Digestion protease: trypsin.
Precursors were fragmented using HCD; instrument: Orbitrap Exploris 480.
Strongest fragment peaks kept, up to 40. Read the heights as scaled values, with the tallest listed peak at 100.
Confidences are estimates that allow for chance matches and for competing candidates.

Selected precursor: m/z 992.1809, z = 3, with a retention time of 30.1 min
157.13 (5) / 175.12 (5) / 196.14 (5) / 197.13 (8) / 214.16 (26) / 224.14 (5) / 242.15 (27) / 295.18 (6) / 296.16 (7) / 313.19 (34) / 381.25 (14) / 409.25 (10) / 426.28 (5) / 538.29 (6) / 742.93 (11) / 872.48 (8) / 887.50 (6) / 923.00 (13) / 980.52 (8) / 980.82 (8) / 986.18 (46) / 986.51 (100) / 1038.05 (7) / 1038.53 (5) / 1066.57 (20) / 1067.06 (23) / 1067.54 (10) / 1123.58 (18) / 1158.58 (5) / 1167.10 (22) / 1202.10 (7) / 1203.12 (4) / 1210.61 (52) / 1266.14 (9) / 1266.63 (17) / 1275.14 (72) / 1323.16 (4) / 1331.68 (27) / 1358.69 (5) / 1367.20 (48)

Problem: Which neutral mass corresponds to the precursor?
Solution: M = (m/z − 1.00728) × 3 = 2973.521 Da.

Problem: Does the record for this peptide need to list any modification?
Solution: No modification to report.

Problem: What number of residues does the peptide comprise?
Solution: A total of 27 residues.

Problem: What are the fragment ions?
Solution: y1 at 175.12; y7 at 887.50; y12^2 at 742.93; y15^2 at 872.48; y16^2 at 923.00; y18^2 at 1038.05; y19^2 at 1066.57; y20^2 at 1123.58; y21^2 at 1167.10; y22^2 at 1210.61; y23^2 at 1275.14; y24^2 at 1331.68; y25^2 at 1367.20; b2 at 242.15; b3 at 313.19; b4 at 426.28; y21-17^2 at 1158.58; y22-17^2 at 1202.10; y23-18^2 at 1266.14; y23-17^2 at 1266.63; y24-17^2 at 1323.16; y25-17^2 at 1358.69; b2-18 at 224.14; b3-18 at 295.18; b3-17 at 296.16; b4-17 at 409.25; b5-17 at 538.29; a2 at 214.16; prec-18^3 at 986.18; prec-17^3 at 986.51

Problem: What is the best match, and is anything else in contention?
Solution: QLAIESSNGTETGSDRTQIVTELQQLR
Conf.: 99%

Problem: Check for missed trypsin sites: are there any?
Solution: Missed after R16; count 1.

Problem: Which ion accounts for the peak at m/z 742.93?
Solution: Assignment for m/z 742.93: y12^2, i.e. the last 12 residues (RTQIVTELQQLR), charge 2+.